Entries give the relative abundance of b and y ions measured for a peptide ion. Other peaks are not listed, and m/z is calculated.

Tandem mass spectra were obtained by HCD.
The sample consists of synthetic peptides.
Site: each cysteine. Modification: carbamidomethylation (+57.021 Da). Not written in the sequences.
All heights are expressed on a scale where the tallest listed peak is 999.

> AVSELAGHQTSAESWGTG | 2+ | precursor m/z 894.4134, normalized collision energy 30
171.113 250 b2
177.087 380 y2
234.108 170 y3
387.187 200 b4
420.188 340 y4
497.751 110 b10^2
500.271 160 b5
507.220 250 y5
571.309 170 b6
641.307 270 b13^2
684.823 110 b14^2
765.389 340 b8
893.448 430 b9
994.495 490 b10
1081.527 260 b11
1152.564 410 b12
1281.607 999 b13
1368.639 749 b14

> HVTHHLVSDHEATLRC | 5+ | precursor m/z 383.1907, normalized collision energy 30
179.048 100 y1
204.772 30 b5^3
224.620 20 y3^2
237.135 240 b2
306.654 539 b5^2
335.150 999 y2
338.182 80 b3
363.196 260 b6^2
388.528 380 b10^3
412.730 110 b7^2
431.543 260 b11^3
443.714 70 y7^2
448.234 420 y3
455.222 110 b12^3
475.241 340 b4
513.759 569 b9^2
544.743 40 y9^2
549.281 110 y4
582.289 120 b10^2
612.300 140 b5
620.318 70 y5
749.361 60 y6
1026.512 60 b9

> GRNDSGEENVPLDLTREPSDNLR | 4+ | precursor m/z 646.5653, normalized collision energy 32
175.119 20 y1
402.246 60 y3
423.173 20 b8^2
443.200 20 b4
480.194 30 b9^2
509.270 120 y13^3
529.729 70 b10^2
530.232 60 b5
544.278 10 y9^2
587.253 30 b6
600.820 90 y10^2
658.334 140 y11^2
701.358 30 y6
714.876 130 y12^2
716.296 80 b7
763.402 999 y13^2
812.936 30 y14^2
845.338 70 b8
869.958 30 y15^2
959.381 170 b9
1058.450 40 b10